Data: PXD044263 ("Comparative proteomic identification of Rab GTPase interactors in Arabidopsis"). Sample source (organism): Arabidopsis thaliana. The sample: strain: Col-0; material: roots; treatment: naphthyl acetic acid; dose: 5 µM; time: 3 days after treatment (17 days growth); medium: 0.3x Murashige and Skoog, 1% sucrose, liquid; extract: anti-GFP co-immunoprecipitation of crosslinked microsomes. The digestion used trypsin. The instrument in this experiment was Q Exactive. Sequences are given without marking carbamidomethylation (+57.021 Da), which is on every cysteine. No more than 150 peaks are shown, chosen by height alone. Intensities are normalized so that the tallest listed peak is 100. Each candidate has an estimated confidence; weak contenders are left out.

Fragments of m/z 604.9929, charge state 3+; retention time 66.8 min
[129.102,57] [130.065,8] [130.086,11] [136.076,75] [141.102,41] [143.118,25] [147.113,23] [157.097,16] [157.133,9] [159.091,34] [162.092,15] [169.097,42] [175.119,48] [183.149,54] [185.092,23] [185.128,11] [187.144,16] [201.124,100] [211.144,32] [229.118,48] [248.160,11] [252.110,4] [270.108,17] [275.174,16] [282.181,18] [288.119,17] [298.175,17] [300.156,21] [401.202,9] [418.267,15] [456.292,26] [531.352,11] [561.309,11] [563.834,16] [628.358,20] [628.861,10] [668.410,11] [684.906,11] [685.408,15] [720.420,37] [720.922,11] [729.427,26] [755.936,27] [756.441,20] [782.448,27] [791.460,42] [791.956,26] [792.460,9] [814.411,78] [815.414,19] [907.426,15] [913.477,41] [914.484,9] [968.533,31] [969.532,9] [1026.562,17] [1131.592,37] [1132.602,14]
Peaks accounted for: 129.10 y1-18 | 130.09 y1-17 | 136.08 imm Y | 141.10 a2 | 147.11 y1 | 159.09 imm W | 169.10 b2 | 201.12 y4-17(2+) | 248.16 y2 | 270.11 internal ATD-18 | 282.18 b3 | 288.12 internal ATD | 401.20 internal LATD | 418.27 y4 | 531.35 y5 | 668.41 y6 | 782.45 y7 | 968.53 y8 | 969.53 y8+i | 1131.59 y9 | 1132.60 y9+i
Top candidate: APLATDIYWNHLGLTK
Probability: 0.99
Modified residues: none | Elemental formula: C85H129N21O23 | Theoretical neutral mass: 1811.9570 Da | Precursor mass error: -0.1 ppm | Intensity explained: 42% | Bond coverage: 10 of 15 | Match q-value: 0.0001 | Order not fixed by the main ion series: A1-P2, A4-I7, G13-L14